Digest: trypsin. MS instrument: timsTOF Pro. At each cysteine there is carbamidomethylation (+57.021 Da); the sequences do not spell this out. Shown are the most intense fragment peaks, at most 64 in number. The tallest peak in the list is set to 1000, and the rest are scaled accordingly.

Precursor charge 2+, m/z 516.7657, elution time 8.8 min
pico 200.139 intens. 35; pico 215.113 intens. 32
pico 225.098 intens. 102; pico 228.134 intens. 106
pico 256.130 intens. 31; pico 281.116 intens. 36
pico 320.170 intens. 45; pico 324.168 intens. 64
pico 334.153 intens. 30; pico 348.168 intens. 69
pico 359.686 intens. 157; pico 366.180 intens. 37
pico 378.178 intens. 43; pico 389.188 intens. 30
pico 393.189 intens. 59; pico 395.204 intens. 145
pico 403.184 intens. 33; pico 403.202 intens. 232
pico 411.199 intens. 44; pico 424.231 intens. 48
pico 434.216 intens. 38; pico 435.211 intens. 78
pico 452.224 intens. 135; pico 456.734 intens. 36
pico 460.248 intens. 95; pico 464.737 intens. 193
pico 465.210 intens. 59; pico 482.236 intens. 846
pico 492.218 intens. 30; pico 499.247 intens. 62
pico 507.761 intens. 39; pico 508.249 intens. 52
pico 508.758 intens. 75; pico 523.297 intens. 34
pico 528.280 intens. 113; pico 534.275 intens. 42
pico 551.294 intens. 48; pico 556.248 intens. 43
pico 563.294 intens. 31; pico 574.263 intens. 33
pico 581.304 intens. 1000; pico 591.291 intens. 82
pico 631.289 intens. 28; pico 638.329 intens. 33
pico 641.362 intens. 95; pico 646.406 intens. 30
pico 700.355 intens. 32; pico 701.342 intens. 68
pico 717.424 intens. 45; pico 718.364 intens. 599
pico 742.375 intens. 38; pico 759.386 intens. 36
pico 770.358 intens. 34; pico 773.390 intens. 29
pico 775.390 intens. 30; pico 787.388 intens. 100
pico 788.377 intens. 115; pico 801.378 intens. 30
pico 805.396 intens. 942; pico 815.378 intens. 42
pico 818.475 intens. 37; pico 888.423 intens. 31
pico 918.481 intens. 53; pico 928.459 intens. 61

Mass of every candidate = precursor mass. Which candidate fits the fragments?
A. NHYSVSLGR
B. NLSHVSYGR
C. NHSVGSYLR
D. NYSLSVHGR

B. A count of matched b and y ions gives 2 for A, 12 for B, 1 for C and 2 for D.

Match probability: 99%
Annotated peaks: [(395.204, "y3"), (482.236, "y4"), (581.304, "y5"), (718.364, "y6"), (359.686, "y6 2+"), (805.396, "y7"), (403.202, "y7 2+"), (918.481, "y8"), (228.134, "b2"), (452.224, "b4"), (551.294, "b5"), (638.329, "b6"), (215.113, "y2-NH3"), (378.178, "y3-NH3"), (465.210, "y4-NH3"), (563.294, "y5-H2O"), (700.355, "y6-H2O"), (701.342, "y6-NH3"), (787.388, "y7-H2O"), (788.377, "y7-NH3"), (434.216, "b4-H2O"), (200.139, "a2"), (424.231, "a4"), (523.297, "a5"), (507.761, "prec-H2O 2+"), (508.249, "prec-NH3 2+"), (225.098, "int SH"), (324.168, "int SHV"), (411.199, "int SHVS")]